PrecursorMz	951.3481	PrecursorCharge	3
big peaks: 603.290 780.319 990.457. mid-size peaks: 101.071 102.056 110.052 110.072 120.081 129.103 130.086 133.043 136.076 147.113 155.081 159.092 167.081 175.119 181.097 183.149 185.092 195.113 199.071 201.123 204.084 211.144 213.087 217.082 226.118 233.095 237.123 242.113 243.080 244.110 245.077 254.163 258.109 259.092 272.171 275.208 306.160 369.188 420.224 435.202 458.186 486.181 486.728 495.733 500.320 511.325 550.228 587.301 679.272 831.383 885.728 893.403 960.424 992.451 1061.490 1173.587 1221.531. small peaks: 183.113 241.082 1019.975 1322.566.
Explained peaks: 101.071: imm. Q; 102.056: a1; 133.043: imm. C(cam); 159.092: imm. W; 175.119: y1; 183.149: internal PL-28; 211.144: internal PL; 217.082: internal ED-28; 233.095: a2; 243.080: b2-18; 244.110: internal GW; 245.077: internal ED; 258.109: internal QE; 306.160: y2; 435.202: y3; 486.181: b4-18; 486.728: y8-18^2; 495.733: y8^2; 550.228: y4; 679.272: y5; 780.319: y6; 893.403: y7; 990.457: y8; 1061.490: y9; 1221.531: y10; 1322.566: y11
Proposed peptide: EMGWQEDS(+79.97)ENDETC(+57.02)APLTEDEMR
Confidence: 0.95
Modifications: phosphorylation on S8 and carbamidomethylation on C14
Molecular formula: C110H167N30O51PS3
Calculated monoisotopic mass: 2851.0296 Da
Share of listed intensity explained: 52%
Bond coverage: 11 of 22
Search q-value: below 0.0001
Protein's organism: Homo sapiens
Neutral mass: 2851.022 Da

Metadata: The sample comes from Homo sapiens. Digestion of the proteins employed trypsin. Measured on Q Exactive Plus (HCD).